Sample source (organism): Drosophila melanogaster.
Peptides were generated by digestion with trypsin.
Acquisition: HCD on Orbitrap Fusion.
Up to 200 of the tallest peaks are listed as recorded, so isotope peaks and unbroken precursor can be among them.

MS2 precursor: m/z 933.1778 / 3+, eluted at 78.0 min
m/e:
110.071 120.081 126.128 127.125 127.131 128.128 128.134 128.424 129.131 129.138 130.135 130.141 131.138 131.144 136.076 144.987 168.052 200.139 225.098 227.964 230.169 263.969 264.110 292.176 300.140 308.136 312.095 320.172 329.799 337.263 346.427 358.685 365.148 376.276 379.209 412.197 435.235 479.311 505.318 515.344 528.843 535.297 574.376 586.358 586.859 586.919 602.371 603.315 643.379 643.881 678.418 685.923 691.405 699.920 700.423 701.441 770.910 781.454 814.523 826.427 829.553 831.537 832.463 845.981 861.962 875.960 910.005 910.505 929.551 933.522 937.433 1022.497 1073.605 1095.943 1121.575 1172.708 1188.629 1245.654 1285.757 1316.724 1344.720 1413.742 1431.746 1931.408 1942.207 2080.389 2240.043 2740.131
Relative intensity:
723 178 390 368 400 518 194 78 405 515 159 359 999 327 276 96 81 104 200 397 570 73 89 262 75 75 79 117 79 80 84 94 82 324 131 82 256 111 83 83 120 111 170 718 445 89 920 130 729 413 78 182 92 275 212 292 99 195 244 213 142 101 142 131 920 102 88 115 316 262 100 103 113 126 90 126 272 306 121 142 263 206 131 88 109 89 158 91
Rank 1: [+229.1629]-K[+229.1629]LEQVDNLYQEFETPEK[+229.1629], 99%
Modifications: a TMT 6/10/11-plex tag on the N-terminus, a TMT 6/10/11-plex tag on K1 and a TMT 6/10/11-plex tag on K17
Elemental formula: C118[13C]12H204N25[15N]3O39
Share of listed intensity explained: 54%
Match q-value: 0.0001
What each peak is:
ion	m/z
y1	376.276
y2	505.318
y3	602.371
y5	832.463
b3	829.553
b4++	479.311
b5++	528.843
b6++	586.358
b7	1285.757
b7++	643.379
b8++	699.920
b9++	781.454
b11++	910.005
b8-NH3++	691.405
imm(F)	120.081
imm(Y)	136.076
tag ion	230.169
reporter ion	126.128
reporter ion	127.125
reporter ion	127.131
reporter ion	128.128
reporter ion	128.134
reporter ion	129.131
reporter ion	129.138
reporter ion	130.135
reporter ion	130.141
reporter ion	131.138
reporter ion	131.144
b6++ 13C	586.859
b7++ 13C	643.881
b8++ 13C	700.423
b11++ 13C	910.505